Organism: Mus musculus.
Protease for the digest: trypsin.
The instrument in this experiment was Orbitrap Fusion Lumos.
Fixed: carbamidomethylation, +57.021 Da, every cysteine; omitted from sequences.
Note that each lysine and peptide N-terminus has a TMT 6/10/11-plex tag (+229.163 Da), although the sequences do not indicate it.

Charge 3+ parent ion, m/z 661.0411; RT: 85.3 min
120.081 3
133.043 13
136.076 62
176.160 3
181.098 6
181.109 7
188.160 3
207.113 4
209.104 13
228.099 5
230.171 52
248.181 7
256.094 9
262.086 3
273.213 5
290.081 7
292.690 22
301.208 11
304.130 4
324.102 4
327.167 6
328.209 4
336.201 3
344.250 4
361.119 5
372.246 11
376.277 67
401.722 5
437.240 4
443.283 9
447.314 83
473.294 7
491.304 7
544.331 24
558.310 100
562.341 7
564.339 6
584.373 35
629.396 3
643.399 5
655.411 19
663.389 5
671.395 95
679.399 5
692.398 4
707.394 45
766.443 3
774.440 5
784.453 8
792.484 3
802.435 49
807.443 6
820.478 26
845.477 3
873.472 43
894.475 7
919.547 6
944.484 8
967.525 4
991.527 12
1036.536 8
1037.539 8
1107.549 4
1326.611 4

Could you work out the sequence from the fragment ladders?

From precursor m/z 661.0411 and charge 3+, the neutral mass comes to 1980.101 Da.

In the y series, reading runs from the C-terminus and begins at water plus a proton (19.018):
y1 376.277: +357.259 = K(+229.16)
y2 491.304: +115.027 = D
y3 562.341: +71.037 = A
y4 663.389: +101.048 = T
y6 807.443: +144.054 = maybe G + S; order not shown
y7 894.475: +87.032 = S
y8 991.527: +97.052 = P
What remains between the final y ion and the whole peptide (MH+)? 989.58 = a gap (residues unknown)

From a start of one proton (1.007), the b ions read from the N-terminal end:
b(n) 473.294: +472.287 = maybe R + S, after taking off the terminal +229.16; order not shown
b(n) 544.331: +71.037 = A
b(n) 707.394: +163.063 = Y
b(n) 820.478: +113.084 = L/I
b(n) 919.547: +99.069 = V

Joining the ladders at b 919.547 and y 991.527: 71.04 = A

From these steps alone: [gap 472.287]AYLVAPS[gap 144.054]TADK. Leu and Ile weigh the same, so both are written L.

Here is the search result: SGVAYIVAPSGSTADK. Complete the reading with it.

- (+229.16)-SGV: calculated 472.285, observed 472.287
- GS: calculated 144.053, observed 144.054
The whole peptide comes to 1980.093 Da, against 1980.101 measured.

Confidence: confident
Interpreted peaks: y1 +K (376.28) | y2 +D (491.30) | y3 +A (562.34) | y4 +T (663.39) | y6 +GS (807.44) | y7 +S (894.48) | y8 +P (991.53) | b3 +SGV (473.29) | b4 +A (544.33) | b5 +Y (707.39) | b6 +I (820.48) | b7 +V (919.55) | a5 (679.40) | a6 (792.48) | immonium Y (136.08) | intact tag (230.17)
Probable co-eluting peptide: AAADLMAYCEAHAK, 3+, precursor 660.68. Ions: b2 (372.25) | b3 (443.28) | y2 (447.31) | b4 (558.31) | y3 (584.37) | y4 (655.41) | b5 (671.40) | y5 (784.45) | b6 (802.44) | b7 (873.47) | y6 (944.48) | b8 (1036.54) | y7 (1107.55)